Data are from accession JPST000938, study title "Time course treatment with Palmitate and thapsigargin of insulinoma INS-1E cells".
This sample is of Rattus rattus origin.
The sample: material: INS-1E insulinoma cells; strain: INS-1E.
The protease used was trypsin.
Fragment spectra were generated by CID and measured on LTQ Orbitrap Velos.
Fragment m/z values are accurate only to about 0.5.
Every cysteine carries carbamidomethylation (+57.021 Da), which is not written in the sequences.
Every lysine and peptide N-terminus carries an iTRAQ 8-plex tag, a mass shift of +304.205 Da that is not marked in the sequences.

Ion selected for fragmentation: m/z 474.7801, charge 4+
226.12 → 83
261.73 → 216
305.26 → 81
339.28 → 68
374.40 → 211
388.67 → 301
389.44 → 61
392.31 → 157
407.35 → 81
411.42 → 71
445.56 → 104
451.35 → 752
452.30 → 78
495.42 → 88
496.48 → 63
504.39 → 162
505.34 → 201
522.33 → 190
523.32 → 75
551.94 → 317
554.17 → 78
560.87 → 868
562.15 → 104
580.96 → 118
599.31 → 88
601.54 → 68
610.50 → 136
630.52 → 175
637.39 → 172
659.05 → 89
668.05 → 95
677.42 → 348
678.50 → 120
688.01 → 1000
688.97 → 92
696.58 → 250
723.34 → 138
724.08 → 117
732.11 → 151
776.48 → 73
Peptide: SLGDVLRDVDAK (99%)
Mods: only the fixed ones
Precursor error: -1.3 ppm
Explained intensity: 81%
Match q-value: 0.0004
From protein: Translation initiation factor eIF2B subunit epsilon (Eif2b5, Q64350)
Measured neutral mass: 1895.091 Da
Order taken from the database: L6-D8
Identified fragments: 451.35 is y1; 522.33 is y2; 261.73 is y2++; 637.39 is y3; 560.87 is y7++; 374.40 is y7+++; 610.50 is y8++; 668.05 is y9++; 696.58 is y10++; 392.31 is b1; 505.34 is b2; 677.42 is b4; 339.28 is b4++; 776.48 is b5; 580.96 is b8++; 630.52 is b9++; 688.01 is b10++; 723.34 is b11++; 495.42 is y6-H2O++; 551.94 is y7-H2O++; 601.54 is y8-H2O++; 659.05 is y9-H2O++; 445.56 is b6++ or y9+++; 504.39 is y6++ or y2-H2O; 452.30 is y1 isotope; 678.50 is b4 isotope